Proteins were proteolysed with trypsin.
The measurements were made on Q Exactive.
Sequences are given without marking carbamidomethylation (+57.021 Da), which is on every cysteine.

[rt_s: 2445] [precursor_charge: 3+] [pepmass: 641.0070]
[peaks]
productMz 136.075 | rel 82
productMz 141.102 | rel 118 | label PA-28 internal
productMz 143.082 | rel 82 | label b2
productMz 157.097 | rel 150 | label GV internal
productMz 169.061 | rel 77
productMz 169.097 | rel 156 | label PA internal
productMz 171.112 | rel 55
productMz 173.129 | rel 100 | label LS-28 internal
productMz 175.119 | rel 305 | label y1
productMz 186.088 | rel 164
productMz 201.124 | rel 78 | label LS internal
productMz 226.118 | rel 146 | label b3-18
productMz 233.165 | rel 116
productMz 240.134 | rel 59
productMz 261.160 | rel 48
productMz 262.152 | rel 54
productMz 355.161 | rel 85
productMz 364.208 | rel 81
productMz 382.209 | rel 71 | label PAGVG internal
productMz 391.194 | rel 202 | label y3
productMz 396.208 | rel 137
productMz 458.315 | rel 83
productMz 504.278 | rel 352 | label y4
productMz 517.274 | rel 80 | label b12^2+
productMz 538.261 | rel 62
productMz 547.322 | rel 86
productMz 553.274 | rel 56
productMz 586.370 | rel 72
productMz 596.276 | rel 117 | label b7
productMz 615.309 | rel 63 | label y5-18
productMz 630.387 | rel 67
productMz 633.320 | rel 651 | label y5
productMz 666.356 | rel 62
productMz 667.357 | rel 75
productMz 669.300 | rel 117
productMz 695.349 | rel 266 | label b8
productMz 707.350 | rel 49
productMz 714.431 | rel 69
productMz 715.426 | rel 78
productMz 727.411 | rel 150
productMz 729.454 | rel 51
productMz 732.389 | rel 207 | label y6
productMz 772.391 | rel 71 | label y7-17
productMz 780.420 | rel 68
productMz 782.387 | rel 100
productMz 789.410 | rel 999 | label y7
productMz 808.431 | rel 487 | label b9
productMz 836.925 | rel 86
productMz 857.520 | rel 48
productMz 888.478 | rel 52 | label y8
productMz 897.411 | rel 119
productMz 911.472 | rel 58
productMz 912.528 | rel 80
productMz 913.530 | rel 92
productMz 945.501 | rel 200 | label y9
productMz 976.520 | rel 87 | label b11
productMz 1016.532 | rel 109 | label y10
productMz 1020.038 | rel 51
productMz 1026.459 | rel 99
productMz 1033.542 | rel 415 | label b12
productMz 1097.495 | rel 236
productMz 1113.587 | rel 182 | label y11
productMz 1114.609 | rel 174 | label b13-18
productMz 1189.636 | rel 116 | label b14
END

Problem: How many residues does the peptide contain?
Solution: Peptide length = 20 residues.

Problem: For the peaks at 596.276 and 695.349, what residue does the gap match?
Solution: The gap equals 99.073 and corresponds to valine (V), which has a residue mass of 99.068.

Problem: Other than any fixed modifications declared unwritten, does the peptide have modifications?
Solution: No modifications to list.

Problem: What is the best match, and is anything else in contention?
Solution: AATSGAHVLPAGVGVELSER, probability 99%
Looks chimeric with: GQAEDLMFESR (2+), giving b2 186.088, y2 262.152, y4 538.261, y5 669.300, y6 782.387, y7 897.411, y8 1026.459, y9 1097.495